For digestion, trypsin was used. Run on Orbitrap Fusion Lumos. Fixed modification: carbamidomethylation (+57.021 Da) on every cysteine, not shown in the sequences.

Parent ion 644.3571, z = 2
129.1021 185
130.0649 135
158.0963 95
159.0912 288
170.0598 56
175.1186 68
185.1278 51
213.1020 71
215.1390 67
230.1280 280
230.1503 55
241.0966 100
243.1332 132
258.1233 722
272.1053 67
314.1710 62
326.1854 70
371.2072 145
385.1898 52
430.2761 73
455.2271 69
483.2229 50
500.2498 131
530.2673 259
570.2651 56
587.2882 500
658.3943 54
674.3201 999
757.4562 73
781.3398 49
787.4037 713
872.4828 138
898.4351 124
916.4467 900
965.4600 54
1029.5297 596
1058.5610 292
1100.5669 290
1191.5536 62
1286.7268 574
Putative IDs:
- TKWDVLDGVVR (confidence 90%)
PTMs: none
Chemical formula: C58H94N16O17
Mass error: +1.1 ppm
Intensity explained: 13%
Cleavages seen: 6 of 10
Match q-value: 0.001
Stretches of unproven order: T1-K2, L6-D7, G8-V10
Peak labels:
  175.12 y1
  430.28 y4
  658.39 y6
  757.46 y7
  872.48 y8
  1058.56 y9
  230.15 b2
  898.44 b8-NH3
  159.09 imm W